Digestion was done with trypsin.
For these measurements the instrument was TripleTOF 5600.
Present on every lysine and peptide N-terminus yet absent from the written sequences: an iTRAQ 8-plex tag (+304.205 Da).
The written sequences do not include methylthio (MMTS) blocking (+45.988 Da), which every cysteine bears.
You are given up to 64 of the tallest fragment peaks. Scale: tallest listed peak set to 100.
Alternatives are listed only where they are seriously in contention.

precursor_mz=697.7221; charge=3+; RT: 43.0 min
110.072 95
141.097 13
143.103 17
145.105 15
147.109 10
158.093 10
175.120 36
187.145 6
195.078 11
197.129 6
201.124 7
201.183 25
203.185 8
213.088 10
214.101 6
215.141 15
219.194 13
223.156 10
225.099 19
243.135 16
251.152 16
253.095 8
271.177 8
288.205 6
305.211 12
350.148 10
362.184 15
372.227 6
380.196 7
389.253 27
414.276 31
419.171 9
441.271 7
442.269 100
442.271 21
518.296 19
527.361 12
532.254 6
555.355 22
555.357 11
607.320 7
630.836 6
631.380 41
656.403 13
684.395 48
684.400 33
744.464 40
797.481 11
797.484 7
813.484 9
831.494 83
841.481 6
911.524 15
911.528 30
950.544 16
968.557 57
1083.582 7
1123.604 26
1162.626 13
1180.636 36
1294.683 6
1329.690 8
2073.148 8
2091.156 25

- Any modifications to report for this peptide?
  No modifications to list.

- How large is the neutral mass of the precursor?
  Subtract 1.00728 from the m/z and multiply the result by 3: 2090.144 Da.

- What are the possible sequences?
  HLEINPDHSIIETLR
Match probability: 99%

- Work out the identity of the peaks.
  110.072 = Imm-H, 831.494 = y7, 968.557 = y8, 631.380 = y5, 744.464 = y6, 175.120 = y1, 1180.636 = y10, 684.400 = b3, 414.276 = a1, 389.253 = y3, 1123.604 = b7, 2091.156 = p, 555.355 = b2, 442.271 = b1, 225.099 = int HS, 518.296 = y4, 243.135 = int LE, 950.544 = y8-18, 215.141 = int TL, 911.524 = b5, 1162.626 = y10-18, 656.403 = a3, 305.211 = intact tag, 527.361 = a2, 797.481 = b4, 350.148 = int PDH, 213.088 = int PD, 158.093 = y1-17, 813.484 = y7-18, 271.177 = y2-17, 1329.690 = b9-18, 253.095 = int DH, 1083.582 = y9, 201.124 = int SI, 1294.683 = y11, 187.145 = int TL-28, 372.227 = y3-17, 288.205 = y2, 630.836 = b8(2+), 197.129 = int TL-18

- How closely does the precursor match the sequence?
  Calculation gives m/z 697.7215, hence an error of +0.8 ppm.